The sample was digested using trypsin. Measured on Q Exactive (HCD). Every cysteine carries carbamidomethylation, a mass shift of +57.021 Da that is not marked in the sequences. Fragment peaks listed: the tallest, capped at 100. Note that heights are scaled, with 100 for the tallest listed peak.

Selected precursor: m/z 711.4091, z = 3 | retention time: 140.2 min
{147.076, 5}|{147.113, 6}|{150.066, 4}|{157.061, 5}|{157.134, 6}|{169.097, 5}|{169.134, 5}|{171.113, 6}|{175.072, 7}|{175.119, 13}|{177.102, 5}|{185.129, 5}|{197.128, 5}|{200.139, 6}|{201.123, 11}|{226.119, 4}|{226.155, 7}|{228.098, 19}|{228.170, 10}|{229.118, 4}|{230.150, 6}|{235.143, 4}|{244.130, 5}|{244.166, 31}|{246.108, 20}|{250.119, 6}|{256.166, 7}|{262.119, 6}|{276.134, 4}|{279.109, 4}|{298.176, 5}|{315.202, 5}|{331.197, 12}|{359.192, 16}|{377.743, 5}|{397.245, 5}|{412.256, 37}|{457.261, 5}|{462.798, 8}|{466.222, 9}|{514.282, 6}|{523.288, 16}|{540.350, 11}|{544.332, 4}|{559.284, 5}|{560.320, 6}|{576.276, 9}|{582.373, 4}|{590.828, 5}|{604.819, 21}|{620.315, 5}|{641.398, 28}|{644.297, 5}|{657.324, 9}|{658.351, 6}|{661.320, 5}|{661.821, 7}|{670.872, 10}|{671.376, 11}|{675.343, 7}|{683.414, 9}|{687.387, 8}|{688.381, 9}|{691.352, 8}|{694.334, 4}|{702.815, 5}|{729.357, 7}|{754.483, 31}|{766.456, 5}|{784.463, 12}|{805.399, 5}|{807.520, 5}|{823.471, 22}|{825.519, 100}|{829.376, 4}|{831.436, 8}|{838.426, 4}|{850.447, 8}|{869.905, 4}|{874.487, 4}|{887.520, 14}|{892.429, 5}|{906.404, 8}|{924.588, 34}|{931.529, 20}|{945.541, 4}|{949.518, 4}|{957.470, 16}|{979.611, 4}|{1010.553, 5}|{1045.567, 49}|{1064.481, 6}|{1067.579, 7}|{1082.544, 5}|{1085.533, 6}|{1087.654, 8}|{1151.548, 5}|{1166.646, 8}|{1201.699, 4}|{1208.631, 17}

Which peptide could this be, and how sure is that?
SSAIKPVTFNYVALTKPAPK
Posterior probability: 99%
Could also be: none close

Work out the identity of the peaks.
y(1) (147.113); y(2) (244.166); y(3) (315.202); y(4) (412.256); y(5) (540.350); y(6) (641.398); y(7) (754.483); y(7)^2 (377.743); y(8) (825.519); y(9) (924.588); y(9)^2 (462.798); y(10) (1087.654); y(10)^2 (544.332); y(11) (1201.699); y(15)^2 (823.471); y(16)^2 (887.520); b(2) (175.072); b(3) (246.108); b(4) (359.192); b(7) (683.414); b(8) (784.463); b(9) (931.529); b(10) (1045.567); b(10)^2 (523.288); b(11) (1208.631); b(11)^2 (604.819); y(2)-H2O (226.155); y(3)-NH3 (298.176); b(2)-H2O (157.061); b(3)-H2O (228.098); b(5)-H2O^2 (235.143); b(9)-H2O^2 (457.261); b(10)-H2O^2 (514.282); a(2) (147.076); a(4) (331.197); internal AI-CO (157.134); internal PA (169.097); internal PV-CO (169.134); internal VA (171.113); internal AI (185.129); internal PV (197.128); internal VT (201.123); internal TK (230.150); internal FN (262.119); internal PVTFN (559.284)

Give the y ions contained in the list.
y1, y2, y3, y4, y5, y6, y7, y8, y9, y10, y11, y15 and y16.